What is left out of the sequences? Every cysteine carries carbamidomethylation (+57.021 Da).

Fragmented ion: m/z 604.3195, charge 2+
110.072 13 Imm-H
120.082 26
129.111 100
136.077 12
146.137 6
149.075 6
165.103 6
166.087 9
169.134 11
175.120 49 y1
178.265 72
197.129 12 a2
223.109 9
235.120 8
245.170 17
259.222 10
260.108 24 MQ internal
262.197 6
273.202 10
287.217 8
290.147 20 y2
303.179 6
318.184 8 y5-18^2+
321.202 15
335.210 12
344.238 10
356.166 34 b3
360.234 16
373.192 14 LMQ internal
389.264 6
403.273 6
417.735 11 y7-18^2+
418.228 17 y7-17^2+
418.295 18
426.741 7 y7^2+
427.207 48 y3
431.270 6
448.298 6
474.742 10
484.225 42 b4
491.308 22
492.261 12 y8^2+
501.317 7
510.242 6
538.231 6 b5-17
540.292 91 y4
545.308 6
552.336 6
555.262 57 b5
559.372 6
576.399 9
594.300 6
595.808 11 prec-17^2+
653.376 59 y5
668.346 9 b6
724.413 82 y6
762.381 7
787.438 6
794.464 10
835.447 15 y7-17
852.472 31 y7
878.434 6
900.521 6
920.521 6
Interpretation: [Gln->pyro-Glu]-QLMQAILHDR
Assignment confidence: 99%
Mods: cyclisation to pyroglutamate on the N-terminus; Molecular formula: C52H86N16O15S; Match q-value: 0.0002; Protein match: Probable glutathione-independent formaldehyde dehydrogenase protein (RHE_PC00119, Q2K1G4); Position in protein: 343-352

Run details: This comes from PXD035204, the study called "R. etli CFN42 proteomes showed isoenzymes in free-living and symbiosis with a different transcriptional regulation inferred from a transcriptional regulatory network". The sample was taken from Rhizobium etli CFN 42. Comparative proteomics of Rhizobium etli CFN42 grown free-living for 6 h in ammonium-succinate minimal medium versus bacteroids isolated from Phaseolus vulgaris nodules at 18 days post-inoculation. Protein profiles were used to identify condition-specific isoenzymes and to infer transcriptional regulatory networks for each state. Recorded for this sample: strain: CFN42; material: bacteroids from root nodules; setting: symbiosis with Phaseolus vulgaris; time: 18 days post-inoculation. Proteolytic enzyme: trypsin. Measured on LTQ (HCD).